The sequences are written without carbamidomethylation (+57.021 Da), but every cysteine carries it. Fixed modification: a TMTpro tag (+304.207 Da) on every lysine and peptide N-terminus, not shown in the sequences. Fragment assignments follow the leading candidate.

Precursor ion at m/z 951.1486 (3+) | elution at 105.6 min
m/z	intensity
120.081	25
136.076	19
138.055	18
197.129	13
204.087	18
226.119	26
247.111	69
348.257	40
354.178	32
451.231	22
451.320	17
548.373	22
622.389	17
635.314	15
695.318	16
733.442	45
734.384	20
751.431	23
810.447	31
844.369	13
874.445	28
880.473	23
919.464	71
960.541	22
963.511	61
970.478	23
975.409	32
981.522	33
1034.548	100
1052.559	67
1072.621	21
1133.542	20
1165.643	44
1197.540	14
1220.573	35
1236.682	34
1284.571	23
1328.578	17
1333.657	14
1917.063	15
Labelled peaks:
y8+: 874.445
y10+: 1197.540
y11+: 1284.571
b3+: 622.389
b4+: 751.431
b5+: 880.473
b6+: 981.522
b7+: 1052.559
b8+: 1165.643
b9+: 1236.682
y8-CH4SO+: 810.447
y9-CH4SO+: 970.478
y10-CH4SO+: 1133.542
y11-CH4SO+: 1220.573
y12-CH4SO+: 1333.657
b6-H2O+: 963.511
b7-H2O+: 1034.548
immonium F: 120.081
immonium Y: 136.076
Potential peptides: {"GLFEETALAAFLSYCPGM(+15.99)DVALR": "uncertain, 55%", "GLFEETALAAFLSYCP(+15.99)GMDVALR": "outside chance, 35%"}
Source protein: Sodium/potassium-transporting ATPase subunit alpha-3 (Atp1a3, P06687) | Organism: Rattus norvegicus

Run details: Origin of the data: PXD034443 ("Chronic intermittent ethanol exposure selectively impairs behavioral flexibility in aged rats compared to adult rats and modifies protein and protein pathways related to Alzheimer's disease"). Derived from Rattus norvegicus. Experimental condition: material: hippocampus; time: young adult (8 weeks old at start); tmt mix: ethanol gavage and water gavage rats; fraction: 11. Enzymatic digestion was performed using trypsin. MS used: Q Exactive HF.